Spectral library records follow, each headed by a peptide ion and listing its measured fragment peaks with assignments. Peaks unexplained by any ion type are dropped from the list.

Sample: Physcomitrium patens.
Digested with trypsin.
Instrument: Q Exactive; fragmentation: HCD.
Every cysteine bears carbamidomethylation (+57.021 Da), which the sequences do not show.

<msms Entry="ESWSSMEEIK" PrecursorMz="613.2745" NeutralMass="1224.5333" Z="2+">
<peak_mz>102.055 129.102 130.086 147.113 159.092 189.087 199.071 217.081 260.197 385.149 389.237 390.134 518.283 649.316 736.353 823.388 1009.477</peak_mz>
<relInt>8.8 8.3 10.1 18.3 100.0 7.0 6.8 8.9 11.3 10.2 11.4 5.6 10.5 13.7 27.6 54.1 10.7</relInt>
<annotation>"a1" "y1-H2O" "y1-NH3" "y1" "immonium W" "a2" "b2-H2O" "b2" "y2" "b3-H2O" "y3" "MEE internal" "y4" "y5" "y6" "y7" "y8"</annotation>
</msms>
Estimated confidence: high

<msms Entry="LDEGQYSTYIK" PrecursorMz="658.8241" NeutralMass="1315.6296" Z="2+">
<peak_mz>102.056 129.102 130.086 136.075 147.113 201.123 229.117 330.167 358.158 423.263 524.303 611.340 774.406 902.456 959.484 1088.520 1203.539</peak_mz>
<relInt>26.5 30.8 23.0 28.7 66.0 50.8 100.0 16.6 25.0 21.2 29.4 47.8 51.4 24.3 38.8 54.1 49.4</relInt>
<annotation>"immonium E" "y1-H2O" "y1-NH3" "immonium Y" "y1" "a2" "b2" "a3" "b3" "y3" "y4" "y5" "y6" "y7" "y8" "y9" "y10"</annotation>
</msms>
Estimated confidence: high

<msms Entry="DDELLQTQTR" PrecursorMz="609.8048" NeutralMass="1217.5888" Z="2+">
<peak_mz>231.059 360.103 505.277 633.332 746.414</peak_mz>
<relInt>63.4 78.0 30.2 100.0 70.8</relInt>
<annotation>"b2" "b3" "y4" "y5" "y6"</annotation>
</msms>
Estimated confidence: high